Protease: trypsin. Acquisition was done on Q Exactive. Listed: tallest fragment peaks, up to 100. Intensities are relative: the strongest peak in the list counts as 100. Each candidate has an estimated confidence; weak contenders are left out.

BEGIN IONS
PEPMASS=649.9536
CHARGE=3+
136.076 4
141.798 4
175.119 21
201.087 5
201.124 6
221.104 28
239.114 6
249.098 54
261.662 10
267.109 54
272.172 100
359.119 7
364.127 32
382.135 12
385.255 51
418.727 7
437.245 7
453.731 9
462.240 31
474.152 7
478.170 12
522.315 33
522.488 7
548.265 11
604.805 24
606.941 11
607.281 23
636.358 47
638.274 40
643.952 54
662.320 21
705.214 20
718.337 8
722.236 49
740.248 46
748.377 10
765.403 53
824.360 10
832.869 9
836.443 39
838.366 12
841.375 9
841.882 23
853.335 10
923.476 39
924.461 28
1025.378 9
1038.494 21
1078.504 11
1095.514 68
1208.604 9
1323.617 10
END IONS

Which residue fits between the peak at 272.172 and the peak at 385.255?
Peak-to-peak difference 113.083; matches leucine or isoleucine (L/I), residue mass 113.084.

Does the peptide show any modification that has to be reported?
None.

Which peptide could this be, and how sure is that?
EHDNEDLGDSAENHLPR
Match probability: 0.99

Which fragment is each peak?
y1 (175.119); AE internal (201.087); a2 (239.114); b2-H2O (249.098); y4++ (261.662); b2 (267.109); y2 (272.172); DNE internal (359.119); b3-H2O (364.127); b3 (382.135); y3 (385.255); y7++ (418.727); y8-NH3++ (453.731); y8++ (462.240); DNED internal (474.152); b4-H2O (478.170); y4 (522.315); y10++ (548.265); y11++ (604.805); y16+++ (606.941); y16+++ 13C (607.281); y5 (636.358); precursor-H2O+++ (643.952); y12++ (662.320); y13-NH3++ (718.337); b6-H2O (722.236); b6 (740.248); y6-NH3 (748.377); y6 (765.403); y15-NH3++ (832.869); y7 (836.443); y15++ (841.375); b7 (853.335); y8 (923.476); b9 (1025.378); y9 (1038.494); y10-NH3 (1078.504); y10 (1095.514); y11 (1208.604); y12 (1323.617)